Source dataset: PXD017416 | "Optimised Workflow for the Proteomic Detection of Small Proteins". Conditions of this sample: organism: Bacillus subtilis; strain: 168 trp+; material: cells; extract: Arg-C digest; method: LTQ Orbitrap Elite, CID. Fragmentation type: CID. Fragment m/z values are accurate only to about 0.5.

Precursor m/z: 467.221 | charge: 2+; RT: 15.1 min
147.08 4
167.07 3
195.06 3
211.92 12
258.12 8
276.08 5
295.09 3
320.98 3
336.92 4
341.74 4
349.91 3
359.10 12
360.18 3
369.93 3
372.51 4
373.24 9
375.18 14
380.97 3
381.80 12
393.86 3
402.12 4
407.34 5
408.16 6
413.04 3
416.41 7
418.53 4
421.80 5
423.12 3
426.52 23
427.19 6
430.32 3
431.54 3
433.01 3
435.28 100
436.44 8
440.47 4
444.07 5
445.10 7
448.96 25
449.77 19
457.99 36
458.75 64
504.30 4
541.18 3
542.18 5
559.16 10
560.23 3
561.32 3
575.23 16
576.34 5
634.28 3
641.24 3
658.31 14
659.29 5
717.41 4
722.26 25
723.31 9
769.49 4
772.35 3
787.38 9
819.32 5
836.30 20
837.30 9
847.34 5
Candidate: PNM(ox)AEVEK
P(correct): 0.99
Modified residues: oxidation on M3
Cleavages seen: 7 of 7
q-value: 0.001
Observed mass: 932.427 Da
Assignments:
| m/z | ion |
|---|---|
| 457.99 | prec-H2O++ |
| 722.26 | y6+ |
| 836.30 | y7+ |
| 575.23 | y5+ |
| 375.18 | y3+ |
| 658.31 | b6+ |
| 211.92 | b2+ |
| 359.10 | b3+ |
| 559.16 | b5+ |
| 787.38 | b7+ |
| 837.30 | y7+ 13C |
| 723.31 | y6+ 13C |
| 258.12 | y2-H2O+ |
| 276.08 | y2+ |
| 659.29 | b6+ 13C |
| 819.32 | y7-NH3+ |
| 542.18 | b5-NH3+ |
| 576.34 | y5+ 13C |
| 147.08 | y1+ |
| 504.30 | y4+ |
| 402.12 | a4+ |
| 541.18 | b5-H2O+ |
| 413.04 | b4-NH3+ |
| 641.24 | b6-NH3+ |
| 195.06 | b2-NH3+ |
| 560.23 | b5+ 13C |
| 360.18 | b3+ 13C |